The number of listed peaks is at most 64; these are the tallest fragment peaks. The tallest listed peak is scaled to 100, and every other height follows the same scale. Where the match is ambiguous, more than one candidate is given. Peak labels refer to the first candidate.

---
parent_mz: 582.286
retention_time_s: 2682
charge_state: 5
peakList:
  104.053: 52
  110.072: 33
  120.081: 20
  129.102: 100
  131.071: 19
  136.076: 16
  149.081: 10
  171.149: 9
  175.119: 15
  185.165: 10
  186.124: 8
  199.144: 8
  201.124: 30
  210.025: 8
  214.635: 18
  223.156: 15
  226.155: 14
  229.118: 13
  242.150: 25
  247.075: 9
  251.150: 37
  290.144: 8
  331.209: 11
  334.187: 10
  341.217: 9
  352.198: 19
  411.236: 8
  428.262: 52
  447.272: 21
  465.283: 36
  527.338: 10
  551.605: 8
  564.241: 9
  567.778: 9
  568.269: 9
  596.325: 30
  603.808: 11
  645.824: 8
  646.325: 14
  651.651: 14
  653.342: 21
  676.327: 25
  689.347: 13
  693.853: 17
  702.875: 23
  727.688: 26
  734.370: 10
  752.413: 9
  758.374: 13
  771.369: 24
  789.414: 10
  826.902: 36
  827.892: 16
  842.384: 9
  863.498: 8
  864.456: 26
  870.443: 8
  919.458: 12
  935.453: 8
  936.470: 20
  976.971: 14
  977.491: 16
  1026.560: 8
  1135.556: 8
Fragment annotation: y1 +R 175.119, y3 +GV 331.209, y4 +P 428.262, y4 2+ 214.635, y11 2+ 693.853, y12 2+ +E 758.374, y13 2+ +H 826.902, y13 3+ 551.605, y15 2+ +GK 919.458, y16 2+ +D 976.971, y16 3+ 651.651, y17 3+ +I 689.347, y18 3+ +D 727.688, y19 3+ +M 771.369, b2 +HL 251.150, b3 +T 352.198, b4 +I 465.283, b5 +M 596.325, b7 +MD 842.384, y4-NH3 411.236, b3-H2O 334.187, b4-H2O 447.272, a2 223.156, int. GK 186.124, int. DI-CO 201.124, int. DI 229.118, int. MD 247.075, M immonium 104.053, H immonium 110.072
Hits:
* HLTIMMDIDGKHEWRDC[Carbamidomethyl]IEVPGVR [99%]
Elemental formula: C125H199N37O37S3 | Monoisotopic mass: 2906.3990 Da | Intensity explained: 53% | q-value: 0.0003 | From protein: VIP36-like protein (LMAN2L, Q9H0V9) | Species: Homo sapiens | Measured neutral mass: 2906.394 Da

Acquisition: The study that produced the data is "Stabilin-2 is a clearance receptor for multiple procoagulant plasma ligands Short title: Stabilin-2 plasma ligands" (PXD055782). The sample was sourced from Homo sapiens. Experimental condition: material: cultured cells incubated with human plasma; treatment: human plasma and biotin (TurboID proximity labeling); extract: streptavidin pull-down of biotinylated proteins. Proteins were cut into peptides with trypsin. Mass spectrometer: Q Exactive. Fragmentation method: HCD.